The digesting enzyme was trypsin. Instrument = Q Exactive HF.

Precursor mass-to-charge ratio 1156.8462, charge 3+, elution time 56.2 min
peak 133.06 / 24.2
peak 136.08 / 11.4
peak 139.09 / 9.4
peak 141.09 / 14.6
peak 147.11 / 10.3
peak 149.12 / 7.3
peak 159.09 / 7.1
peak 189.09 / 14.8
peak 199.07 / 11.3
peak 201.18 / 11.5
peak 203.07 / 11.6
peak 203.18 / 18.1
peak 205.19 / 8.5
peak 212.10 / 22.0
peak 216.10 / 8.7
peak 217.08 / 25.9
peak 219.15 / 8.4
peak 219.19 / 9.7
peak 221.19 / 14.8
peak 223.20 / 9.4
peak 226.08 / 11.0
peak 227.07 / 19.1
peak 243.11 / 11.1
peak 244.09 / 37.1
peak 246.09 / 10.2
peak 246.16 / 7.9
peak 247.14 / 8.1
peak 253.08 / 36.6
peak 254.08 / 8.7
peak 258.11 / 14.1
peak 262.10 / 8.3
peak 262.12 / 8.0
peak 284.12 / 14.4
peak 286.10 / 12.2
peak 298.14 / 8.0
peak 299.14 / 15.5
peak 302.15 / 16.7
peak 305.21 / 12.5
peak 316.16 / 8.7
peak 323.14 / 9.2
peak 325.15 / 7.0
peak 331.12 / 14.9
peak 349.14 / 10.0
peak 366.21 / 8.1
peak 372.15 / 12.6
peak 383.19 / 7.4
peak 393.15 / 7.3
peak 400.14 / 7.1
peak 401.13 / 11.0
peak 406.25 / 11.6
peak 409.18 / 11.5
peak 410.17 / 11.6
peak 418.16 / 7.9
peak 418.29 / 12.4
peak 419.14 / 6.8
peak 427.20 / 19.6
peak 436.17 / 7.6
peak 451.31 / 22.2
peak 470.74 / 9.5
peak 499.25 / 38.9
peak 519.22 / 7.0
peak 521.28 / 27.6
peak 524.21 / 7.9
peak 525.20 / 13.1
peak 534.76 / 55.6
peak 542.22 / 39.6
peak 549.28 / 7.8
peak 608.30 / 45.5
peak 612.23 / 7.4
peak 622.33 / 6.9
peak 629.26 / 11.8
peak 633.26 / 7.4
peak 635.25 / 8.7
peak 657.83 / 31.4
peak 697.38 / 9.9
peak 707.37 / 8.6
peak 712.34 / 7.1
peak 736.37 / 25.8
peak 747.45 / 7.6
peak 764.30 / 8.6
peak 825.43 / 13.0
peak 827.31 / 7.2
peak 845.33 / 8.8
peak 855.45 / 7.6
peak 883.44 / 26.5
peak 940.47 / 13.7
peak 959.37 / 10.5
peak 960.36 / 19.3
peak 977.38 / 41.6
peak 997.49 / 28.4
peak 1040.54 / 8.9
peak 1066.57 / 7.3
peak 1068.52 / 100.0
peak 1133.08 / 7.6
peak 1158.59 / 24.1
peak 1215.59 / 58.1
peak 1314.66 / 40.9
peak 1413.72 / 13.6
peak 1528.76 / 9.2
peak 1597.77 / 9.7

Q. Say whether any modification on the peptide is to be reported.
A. Reportable modification: yes; an iTRAQ 8-plex tag on the N-terminus.

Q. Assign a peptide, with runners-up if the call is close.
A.
1. [+304.2054]-TDTNFGGAFVVDSIMNFNQEPNSQDSSEN | 99%

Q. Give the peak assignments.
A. 133.06 [y1] | 244.09 [y2-H2O] | 262.10 [y2] | 262.12 [internal FGG] | 299.14 [internal PNS] | 331.12 [y3-H2O] | 349.14 [y3] | 372.15 [internal NQE] | 406.25 [b1] | 418.16 [y4-H2O] | 419.14 [y4-NH3] | 436.17 [y4] | 519.22 [internal FNQE] | 521.28 [b2] | 542.22 [internal PNSQD] | 622.33 [b3] | 736.37 [b4] | 855.45 [a5] | 883.44 [b5] | 940.47 [b6] | 959.37 [y9-H2O] | 960.36 [y9-NH3] | 977.38 [y9] | 997.49 [b7] | 1068.52 [b8] | 1215.59 [b9] | 1314.66 [b10] | 1413.72 [b11] | 1528.76 [b12] | 1597.77 [b13-H2O]

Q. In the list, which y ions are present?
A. y1, y2, y3, y4 and y9.

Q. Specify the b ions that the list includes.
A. b1, b2, b3, b4, b5, b6, b7, b8, b9, b10, b11 and b12.

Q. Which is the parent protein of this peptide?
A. Peptidase M28 domain-containing protein (C7M84_012066, A0A423SZU1), residues 192 to 220.